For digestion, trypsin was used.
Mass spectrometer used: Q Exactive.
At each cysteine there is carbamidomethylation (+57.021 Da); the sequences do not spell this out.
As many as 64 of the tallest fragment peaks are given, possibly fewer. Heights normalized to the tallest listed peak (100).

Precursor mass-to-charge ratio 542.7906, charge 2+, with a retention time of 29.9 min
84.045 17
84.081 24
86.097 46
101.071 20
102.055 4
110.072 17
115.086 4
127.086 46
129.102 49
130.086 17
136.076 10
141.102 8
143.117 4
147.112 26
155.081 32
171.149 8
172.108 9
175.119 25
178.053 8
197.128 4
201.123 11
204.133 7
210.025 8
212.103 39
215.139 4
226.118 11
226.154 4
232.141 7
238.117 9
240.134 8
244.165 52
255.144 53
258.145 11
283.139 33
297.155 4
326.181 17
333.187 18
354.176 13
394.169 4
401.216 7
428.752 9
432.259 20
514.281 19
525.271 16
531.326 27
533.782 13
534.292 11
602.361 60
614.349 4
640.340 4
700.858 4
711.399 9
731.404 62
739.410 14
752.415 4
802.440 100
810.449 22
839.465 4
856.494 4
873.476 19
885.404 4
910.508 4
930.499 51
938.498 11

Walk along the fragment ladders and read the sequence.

Precursor at m/z 542.7906 and 2+, hence neutral mass 1083.567 Da.

y ladder as read from the C-terminus, with water plus a proton (19.018) as the base:
y1 175.119: +156.101 = R
y2 232.141: +57.022 = G
y3 333.187: +101.046 = T
y4 432.259: +99.072 = V
y5 531.326: +99.067 = V
y6 602.361: +71.035 = A
y7 731.404: +129.043 = E
y8 802.440: +71.036 = A
y9 873.476: +71.036 = A
y10 930.499: +57.023 = G
Difference between MH+ and the last y ion: 154.07 = tentatively G + P, order unknown

b series, read from the N-terminus, beginning at a proton (1.007):
b2 155.081: +154.074 = tentatively G + P, order unknown
b3 212.103: +57.022 = G
b4 283.139: +71.036 = A
b5 354.176: +71.037 = A

So far the sequence reads <gap 154.074>GAAEAVVTGR, with masses in place of the unread parts.

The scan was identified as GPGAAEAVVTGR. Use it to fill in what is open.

The gap of 154.074 is GP, calculated 154.074.
Peptide mass: 1083.567 Da (calculated).

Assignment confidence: 0.99
Peaks accounted for: 84.045 = imm. E-18, 102.055 = imm. E, 127.086 = a2, 155.081 = b2, 175.119 = y1, 201.123 = int(VT), 212.103 = b3, 226.118 = int(PGA), 232.141 = y2, 240.134 = int(VTG-18), 255.144 = a4, 258.145 = int(VTG), 283.139 = b4, 297.155 = int(PGAA), 326.181 = a5, 333.187 = y3, 354.176 = b5, 432.259 = y4, 514.281 = y11^2, 531.326 = y5, 533.782 = prec-18^2, 602.361 = y6, 731.404 = y7, 802.440 = y8, 873.476 = y9, 930.499 = y10